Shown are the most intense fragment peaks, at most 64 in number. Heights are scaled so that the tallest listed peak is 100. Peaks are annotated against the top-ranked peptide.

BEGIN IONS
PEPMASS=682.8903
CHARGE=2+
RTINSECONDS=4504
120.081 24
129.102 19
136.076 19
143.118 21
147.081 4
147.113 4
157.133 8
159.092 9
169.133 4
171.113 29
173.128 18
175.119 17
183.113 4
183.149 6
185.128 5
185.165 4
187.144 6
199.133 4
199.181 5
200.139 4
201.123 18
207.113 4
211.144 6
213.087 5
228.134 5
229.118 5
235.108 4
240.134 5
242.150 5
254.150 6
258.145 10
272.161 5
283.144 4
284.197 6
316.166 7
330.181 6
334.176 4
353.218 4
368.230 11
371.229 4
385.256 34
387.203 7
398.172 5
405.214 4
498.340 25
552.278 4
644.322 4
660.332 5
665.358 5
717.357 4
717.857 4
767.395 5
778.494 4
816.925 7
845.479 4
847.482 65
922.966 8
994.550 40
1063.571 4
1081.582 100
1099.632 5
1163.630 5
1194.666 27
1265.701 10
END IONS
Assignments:
175.12: y1 +R
385.26: y3 +PL
498.34: y4 +L
847.48: y6 +YW
994.55: y7 +F
1081.58: y8 +S
1194.67: y9 +I
1265.70: y10 +A
171.11: b2 +VA
284.20: b3 +I
371.23: b4 +S
368.23: y3-NH3
1063.57: y8-H2O
353.22: b4-H2O
143.12: a2
157.13: AI-CO internal
173.13: IS-CO internal
183.11: IS-H2O internal
183.15: LP-CO internal
185.13: AI internal
201.12: IS internal
207.11: SF-CO internal
211.14: LP internal
235.11: SF internal
254.15: AIS-H2O internal
272.16: AIS internal
398.17: SFY internal
120.08: immonium F
136.08: immonium Y
159.09: immonium W
Sequence: VAISFYWLPLR 99%
Chemical formula: C69H101N15O14
Monoisotopic mass: 1363.7652 Da
Intensity explained: 74%
Cleavages seen: 8 of 10
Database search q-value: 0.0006
Protein match: pyridoxal 5'-phosphate synthase (sgll, Q9VHZ5)
Position in protein: 112-122
Organism: Drosophila melanogaster
Neutral mass: 1363.766 Da
Cleavage: one end was not made by the enzyme
Stretches of unproven order: Y6-W7, P9-L10

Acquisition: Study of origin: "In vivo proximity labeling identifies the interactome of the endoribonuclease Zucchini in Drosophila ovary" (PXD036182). The sample analysed here came from Drosophila melanogaster. Ovaries lysed in SDS, acetone precipitated, urea denatured, reduced, alkylated, trypsin digested; biotinylated peptides enriched on streptavidin beads and eluted with acetonitrile/TFA; label-free LC-MS/MS on Orbitrap Eclipse. The sample: material: ovary; genotype: transgenic Zucchini-TurboID; treatment: bait: Zucchini-TurboID; extract: streptavidin-enriched biotinylated peptides. Protease for the digest: trypsin. The peptide ions were fragmented by HCD; the mass spectrometer was Orbitrap Eclipse.